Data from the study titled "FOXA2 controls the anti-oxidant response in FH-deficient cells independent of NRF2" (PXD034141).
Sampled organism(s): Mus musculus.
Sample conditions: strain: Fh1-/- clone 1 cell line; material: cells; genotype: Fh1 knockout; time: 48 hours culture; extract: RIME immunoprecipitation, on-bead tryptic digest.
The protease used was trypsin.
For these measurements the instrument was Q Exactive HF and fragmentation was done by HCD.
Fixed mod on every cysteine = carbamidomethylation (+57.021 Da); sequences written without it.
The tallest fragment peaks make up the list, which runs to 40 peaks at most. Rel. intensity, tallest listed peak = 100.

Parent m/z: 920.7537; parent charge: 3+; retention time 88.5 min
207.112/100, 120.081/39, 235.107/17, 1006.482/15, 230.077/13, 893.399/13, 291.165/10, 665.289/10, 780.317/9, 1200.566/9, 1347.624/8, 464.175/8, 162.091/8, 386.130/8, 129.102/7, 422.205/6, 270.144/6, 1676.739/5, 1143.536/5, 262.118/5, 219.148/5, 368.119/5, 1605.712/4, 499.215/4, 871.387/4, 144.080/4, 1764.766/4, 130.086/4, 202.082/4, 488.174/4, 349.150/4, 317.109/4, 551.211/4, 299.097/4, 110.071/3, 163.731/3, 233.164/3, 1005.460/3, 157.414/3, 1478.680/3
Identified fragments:
- 291.165: y3 +GSK
- 422.205: y4 +M
- 665.289: y6 +EN
- 780.317: y7 +D
- 893.399: y8 +L
- 1006.482: y9 +L
- 1143.536: y10 +H
- 1200.566: y11 +G
- 1347.624: y12 +F
- 1605.712: y14 +EE
- 1676.739: y15 +A
- 1005.460: y18^2+ +FVS
- 235.107: b2 +SF
- 349.150: b3 +N
- 464.175: b4 +D
- 551.211: b5 +S
- 129.102: y1-18
- 130.086: y1-17
- 207.112: a2
- 202.082: internal ND-28
- 230.077: internal ND
- 262.118: internal FN
- 299.097: internal NDS-18
- 317.109: internal NDS
- 110.071: H immonium
- 120.081: F immonium
Candidate sequences:
* SFNDSSLFVSAEEFGHLLDENMGSK (0.99)
Calculated monoisotopic mass: 2759.2385 Da | Error: +0.3 ppm | Bonds covered: 16 of 24 | Protein match: CCAAT/enhancer-binding protein zeta (Cebpz, P53569) | Species: Mus musculus | Precursor neutral mass: 2759.239 Da | Residues the ladder does not order: S1-F2, S6-L7, F8-S10, E20-N21, G23-K25